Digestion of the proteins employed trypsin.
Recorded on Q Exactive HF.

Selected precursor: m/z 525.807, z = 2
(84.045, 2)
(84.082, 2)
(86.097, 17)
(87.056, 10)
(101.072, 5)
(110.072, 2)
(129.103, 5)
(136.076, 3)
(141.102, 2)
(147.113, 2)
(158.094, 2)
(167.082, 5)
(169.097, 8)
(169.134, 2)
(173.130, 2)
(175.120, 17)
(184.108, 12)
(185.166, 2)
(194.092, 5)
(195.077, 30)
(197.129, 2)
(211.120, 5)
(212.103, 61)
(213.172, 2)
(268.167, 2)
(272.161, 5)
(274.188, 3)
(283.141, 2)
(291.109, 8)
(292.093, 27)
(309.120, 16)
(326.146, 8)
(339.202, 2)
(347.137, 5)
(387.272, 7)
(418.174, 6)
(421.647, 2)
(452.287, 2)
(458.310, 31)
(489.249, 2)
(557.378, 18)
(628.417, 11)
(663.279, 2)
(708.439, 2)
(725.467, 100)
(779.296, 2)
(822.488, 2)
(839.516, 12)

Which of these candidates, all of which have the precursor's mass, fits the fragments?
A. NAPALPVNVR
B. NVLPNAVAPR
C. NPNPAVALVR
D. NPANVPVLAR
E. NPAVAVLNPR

Answer: C
Matched b and y ions stand at 3 for A, 1 for B, 10 for C, 5 for D and 4 for E.

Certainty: 99%
Identified fragments:
- Imm-L/I, 86.097
- a1, 87.056
- int. PA-CO, 141.102
- y1-NH3, 158.094
- int. PA, 169.097
- y1, 175.120
- a2, 184.108
- b2-H2O, 194.092
- b2-NH3, 195.077
- b2, 212.103
- int. PAV, 268.167
- y2, 274.188
- int. NPA, 283.141
- b3-NH3, 309.120
- b3, 326.146
- int. PAVA, 339.202
- y3, 387.272
- int. PAVAL, 452.287
- y4, 458.310
- y5, 557.378
- y6, 628.417
- y7-NH3, 708.439
- y7, 725.467
- y8-NH3, 822.488
- y8, 839.516